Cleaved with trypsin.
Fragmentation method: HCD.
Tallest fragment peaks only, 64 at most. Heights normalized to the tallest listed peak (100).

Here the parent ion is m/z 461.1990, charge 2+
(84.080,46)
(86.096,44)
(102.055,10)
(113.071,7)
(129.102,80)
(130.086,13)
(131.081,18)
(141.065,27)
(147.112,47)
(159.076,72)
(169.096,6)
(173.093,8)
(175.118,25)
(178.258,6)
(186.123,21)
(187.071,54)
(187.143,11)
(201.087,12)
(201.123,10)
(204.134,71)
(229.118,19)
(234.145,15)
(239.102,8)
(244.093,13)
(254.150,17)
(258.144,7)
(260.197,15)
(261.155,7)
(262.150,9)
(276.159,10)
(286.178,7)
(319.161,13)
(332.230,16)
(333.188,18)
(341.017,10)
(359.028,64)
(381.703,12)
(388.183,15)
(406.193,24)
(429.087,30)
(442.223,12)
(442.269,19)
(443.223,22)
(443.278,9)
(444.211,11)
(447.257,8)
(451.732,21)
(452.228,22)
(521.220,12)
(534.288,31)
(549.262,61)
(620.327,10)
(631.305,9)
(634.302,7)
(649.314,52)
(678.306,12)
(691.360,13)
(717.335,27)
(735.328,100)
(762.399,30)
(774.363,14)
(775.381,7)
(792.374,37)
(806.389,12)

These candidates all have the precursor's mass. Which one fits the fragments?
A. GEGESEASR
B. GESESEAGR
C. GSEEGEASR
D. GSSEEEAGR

Answer: A

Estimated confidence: confident
Peak assignments: y1+ +R at 175.12; y2+ +S at 262.15; y3+ +A at 333.19; y5+ +SE at 549.26; y6+ +E at 678.31; y7+ +G at 735.33; b2+ +GE at 187.07; b3+ +G at 244.09; a2+ at 159.08; immonium E at 102.06